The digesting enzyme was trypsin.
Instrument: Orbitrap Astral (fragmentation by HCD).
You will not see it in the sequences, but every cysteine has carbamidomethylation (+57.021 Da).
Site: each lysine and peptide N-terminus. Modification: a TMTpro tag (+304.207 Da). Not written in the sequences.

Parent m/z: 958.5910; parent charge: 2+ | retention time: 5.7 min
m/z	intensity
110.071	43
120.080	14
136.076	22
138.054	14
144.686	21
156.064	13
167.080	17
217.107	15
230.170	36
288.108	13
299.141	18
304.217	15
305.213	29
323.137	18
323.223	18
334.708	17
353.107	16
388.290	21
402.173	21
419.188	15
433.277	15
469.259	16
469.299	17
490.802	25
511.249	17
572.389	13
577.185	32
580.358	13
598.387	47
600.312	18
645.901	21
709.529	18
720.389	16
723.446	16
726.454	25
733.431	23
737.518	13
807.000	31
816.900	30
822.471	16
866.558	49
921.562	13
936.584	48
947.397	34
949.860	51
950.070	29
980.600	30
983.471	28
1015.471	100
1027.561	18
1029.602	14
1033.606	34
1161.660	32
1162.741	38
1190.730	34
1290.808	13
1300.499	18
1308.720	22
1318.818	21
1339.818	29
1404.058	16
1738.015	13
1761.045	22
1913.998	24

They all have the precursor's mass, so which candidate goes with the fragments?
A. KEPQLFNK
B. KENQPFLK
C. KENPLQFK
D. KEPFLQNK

Best fit: C

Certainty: 0.98
Annotated peaks: 120.080 Imm-F, 305.213 intact tag, 598.387 y2+, 709.529 a1+, 726.454 y3+, 733.431 b7++, 737.518 b1+, 866.558 b2+, 936.584 y5+, 950.070 precursor-NH3++, 980.600 b3+, 1033.606 y6-NH3+, 1161.660 y7-H2O+, 1162.741 a5+, 1190.730 b5+, 1290.808 a6+, 1318.818 b6+